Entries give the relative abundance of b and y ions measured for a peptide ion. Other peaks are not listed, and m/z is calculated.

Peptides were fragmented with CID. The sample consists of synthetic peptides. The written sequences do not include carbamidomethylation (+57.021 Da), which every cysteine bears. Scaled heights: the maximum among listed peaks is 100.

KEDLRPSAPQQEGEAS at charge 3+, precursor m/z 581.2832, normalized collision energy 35
	177.087|2 = y2
	258.145|1 = b2
	363.151|1 = y4
	373.172|2 = b3
	449.243|3 = b8²⁺
	492.194|2 = y5
	561.799|11 = b10²⁺
	620.252|2 = y6
	625.828|7 = b11²⁺
	690.349|13 = b12²⁺
	718.860|8 = b13²⁺
	783.381|100 = b14²⁺
	818.900|53 = b15²⁺
	845.364|1 = y8

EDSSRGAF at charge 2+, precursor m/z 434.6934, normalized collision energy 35
	166.086|55 = y1
	237.123|2 = y2
	294.145|2 = y3
	332.109|19 = b3
	352.154|19 = b7²⁺
	450.246|5 = y4
	537.278|31 = y5
	575.242|12 = b5
	632.263|5 = b6
	703.301|100 = b7

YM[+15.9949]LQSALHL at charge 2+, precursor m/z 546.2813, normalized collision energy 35
	269.161|11 = y2
	270.661|2 = y5²⁺
	311.106|41 = b2
	382.245|7 = y3
	391.232|2 = y7²⁺
	424.190|16 = b3
	453.282|26 = y4
	464.750|5 = y8²⁺
	480.734|47 = b8²⁺
	540.314|11 = y5
	552.249|2 = b4
	639.281|3 = b5
	668.373|20 = y6
	710.318|3 = b6
	781.457|100 = y7
	823.402|6 = b7
	928.492|3 = y8
	960.461|3 = b8

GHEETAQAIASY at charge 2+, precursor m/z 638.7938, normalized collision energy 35
	182.081|3 = y1
	269.113|29 = y2
	340.150|26 = y3
	453.173|12 = b4
	469.222|15 = b9²⁺
	504.741|42 = b10²⁺
	524.271|15 = y5
	548.257|65 = b11²⁺
	554.221|5 = b5
	610.283|7 = y11²⁺
	625.258|9 = b6
	652.330|4 = y6
	723.367|3 = y7
	753.316|19 = b7
	824.415|25 = y8
	937.437|100 = b9
	1008.474|65 = b10
	1095.506|8 = b11

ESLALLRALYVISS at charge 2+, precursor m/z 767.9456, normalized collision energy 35
	306.166|9 = y3
	405.234|9 = y4
	484.300|1 = b9²⁺
	511.306|3 = y9²⁺
	565.832|54 = b10²⁺
	567.848|1 = y10²⁺
	568.298|42 = y5
	615.366|62 = b11²⁺
	627.371|4 = b6
	659.908|13 = y12²⁺
	671.908|100 = b12²⁺
	681.382|3 = y6
	703.424|3 = y13²⁺
	715.424|84 = b13²⁺
	752.419|4 = y7
	783.472|3 = b7
	854.509|4 = b8
	908.520|5 = y8
	967.594|95 = b9
	1021.604|4 = y9
	1130.657|44 = b10
	1205.725|1 = y11
	1229.725|51 = b11
	1342.809|8 = b12

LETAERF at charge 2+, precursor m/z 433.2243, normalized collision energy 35
	166.086|5 = y1
	243.134|50 = b2
	322.187|2 = y2
	344.182|7 = b3
	350.685|5 = b6²⁺
	415.219|16 = b4
	451.230|7 = y3
	522.267|11 = y4
	623.315|100 = y5
	700.362|7 = b6
	752.357|5 = y6

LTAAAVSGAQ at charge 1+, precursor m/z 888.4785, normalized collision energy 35
	362.167|5 = y4
	428.250|5 = b5
	461.235|13 = y5
	527.319|25 = b6
	532.273|10 = y6
	603.310|8 = y7
	614.351|15 = b7
	671.372|19 = b8
	674.347|9 = y8
	742.409|100 = b9

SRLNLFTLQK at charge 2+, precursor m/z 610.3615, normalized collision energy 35
	244.140|6 = b2
	275.171|18 = y2
	292.679|2 = b5²⁺
	357.224|3 = b3
	375.231|4 = y6²⁺
	388.255|18 = y3
	416.737|7 = b7²⁺
	432.253|3 = y7²⁺
	471.267|14 = b4
	473.279|8 = b8²⁺
	489.303|31 = y4
	537.309|7 = b9²⁺
	566.846|5 = y9²⁺
	584.352|39 = b5
	636.372|18 = y5
	731.420|55 = b6
	749.456|10 = y6
	832.468|65 = b7
	863.499|6 = y7
	945.552|100 = b8
	976.583|13 = y8
	1073.610|83 = b9

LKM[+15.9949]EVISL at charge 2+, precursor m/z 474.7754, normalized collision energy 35
	219.134|65 = y2
	242.186|4 = b2
	332.218|17 = y3
	365.712|4 = b6²⁺
	389.222|2 = b3
	409.228|29 = b7²⁺
	418.233|2 = y7²⁺
	431.286|3 = y4
	518.264|5 = b4
	560.329|1 = y5
	617.333|32 = b5
	707.364|6 = y6
	730.417|100 = b6
	817.449|24 = b7
	835.459|4 = y7

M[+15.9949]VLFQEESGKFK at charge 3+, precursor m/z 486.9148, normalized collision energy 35
	247.111|9 = b2
	283.668|1 = y5²⁺
	348.190|3 = y6²⁺
	360.195|9 = b3
	412.711|7 = y7²⁺
	476.740|6 = y8²⁺
	479.298|3 = y4
	507.264|1 = b4
	550.275|33 = y9²⁺
	566.330|7 = y5
	606.817|100 = y10²⁺
	635.322|3 = b5
	656.816|10 = b11²⁺
	695.372|3 = y6
	764.365|3 = b6
	824.415|1 = y7

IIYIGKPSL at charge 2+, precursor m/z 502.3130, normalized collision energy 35
	219.134|1 = y2
	227.175|33 = b2
	316.187|27 = y3
	344.723|4 = b6²⁺
	389.229|15 = y7²⁺
	390.239|29 = b3
	444.282|4 = y4
	445.771|6 = y8²⁺
	560.344|3 = b5
	614.387|18 = y6
	688.439|3 = b6
	777.451|100 = y7
	890.535|1 = y8

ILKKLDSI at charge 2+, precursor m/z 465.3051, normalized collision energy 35
	219.134|10 = y2
	227.175|19 = b2
	242.186|4 = b4²⁺
	334.161|2 = y3
	352.221|15 = y6²⁺
	355.270|2 = b3
	356.242|11 = b6²⁺
	399.758|14 = b7²⁺
	408.763|68 = y7²⁺
	447.245|12 = y4
	483.365|3 = b4
	575.340|20 = y5
	596.449|5 = b5
	703.435|100 = y6
	711.476|18 = b6
	798.508|7 = b7
	816.519|23 = y7